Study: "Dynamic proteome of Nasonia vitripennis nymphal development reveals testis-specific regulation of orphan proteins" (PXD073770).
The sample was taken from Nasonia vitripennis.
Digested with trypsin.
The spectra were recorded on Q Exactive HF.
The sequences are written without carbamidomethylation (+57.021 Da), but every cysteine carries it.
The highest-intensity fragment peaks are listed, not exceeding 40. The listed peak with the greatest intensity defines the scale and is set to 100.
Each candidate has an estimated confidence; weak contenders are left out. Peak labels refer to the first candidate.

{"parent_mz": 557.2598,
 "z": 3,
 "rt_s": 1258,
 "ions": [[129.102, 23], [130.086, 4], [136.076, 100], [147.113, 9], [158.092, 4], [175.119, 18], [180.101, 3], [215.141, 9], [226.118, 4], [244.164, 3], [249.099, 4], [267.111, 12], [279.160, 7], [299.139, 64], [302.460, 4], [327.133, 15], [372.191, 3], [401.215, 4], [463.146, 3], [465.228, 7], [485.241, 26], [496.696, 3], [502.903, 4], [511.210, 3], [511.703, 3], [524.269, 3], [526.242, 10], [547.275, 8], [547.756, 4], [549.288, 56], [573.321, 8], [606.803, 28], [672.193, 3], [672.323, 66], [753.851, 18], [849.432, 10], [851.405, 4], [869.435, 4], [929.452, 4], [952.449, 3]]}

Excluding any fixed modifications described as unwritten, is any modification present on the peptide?
No modification to report.

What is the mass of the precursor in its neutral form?
Multiplying (m/z − 1.00728) by 3 gives a neutral mass of 1668.758 Da.

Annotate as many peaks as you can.
imm. Y	136.076
y1-NH3+	158.092
y1+	175.119
y4++	279.160
a2+	299.139
b2+	327.133
y6++	372.191
y3+	401.215
y8++	485.241
y12+++	502.903
y9++	549.288
y10++	606.803
y11++	672.323
y12++	753.851
y8-NH3+	952.449

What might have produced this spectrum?
YYMDKPEADRPER - secure